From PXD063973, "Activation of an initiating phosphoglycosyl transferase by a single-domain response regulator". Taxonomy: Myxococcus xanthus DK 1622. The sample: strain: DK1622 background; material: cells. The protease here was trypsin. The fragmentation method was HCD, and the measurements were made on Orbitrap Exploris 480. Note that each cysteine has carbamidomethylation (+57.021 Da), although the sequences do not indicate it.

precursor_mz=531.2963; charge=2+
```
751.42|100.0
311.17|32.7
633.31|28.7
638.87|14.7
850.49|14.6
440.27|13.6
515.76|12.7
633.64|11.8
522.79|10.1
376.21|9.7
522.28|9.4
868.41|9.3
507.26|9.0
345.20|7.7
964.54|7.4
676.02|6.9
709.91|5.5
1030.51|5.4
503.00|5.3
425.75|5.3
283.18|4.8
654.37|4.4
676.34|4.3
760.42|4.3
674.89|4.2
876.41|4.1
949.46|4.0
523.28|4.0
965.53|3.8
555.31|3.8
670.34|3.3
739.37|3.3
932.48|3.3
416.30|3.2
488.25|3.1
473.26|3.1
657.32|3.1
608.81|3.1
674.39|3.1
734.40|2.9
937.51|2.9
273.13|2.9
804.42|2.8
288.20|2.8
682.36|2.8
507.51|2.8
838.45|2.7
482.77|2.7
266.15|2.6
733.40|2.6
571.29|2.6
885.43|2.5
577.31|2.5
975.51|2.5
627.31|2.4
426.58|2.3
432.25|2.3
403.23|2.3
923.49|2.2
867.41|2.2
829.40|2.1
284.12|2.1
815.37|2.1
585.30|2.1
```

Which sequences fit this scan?
PNVPVDHKR [0.99]

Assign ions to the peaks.
440.27 is y3, 654.37 is y5, 751.42 is y6, 376.21 is y6^2, 850.49 is y7, 425.75 is y7^2, 964.54 is y8, 482.77 is y8^2, 311.17 is b3, 734.40 is y6-17, 283.18 is a3, 522.79 is prec-17^2, 577.31 is internal PVDHK

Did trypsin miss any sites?
The number of missed sites is 1: after K8.

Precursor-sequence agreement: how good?
Using the theoretical m/z of 531.2962, one obtains an error of +0.3 ppm.

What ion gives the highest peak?
The identity of the m/z 751.42 peak is y6: the last 6 residues (PVDHKR), charge 1+.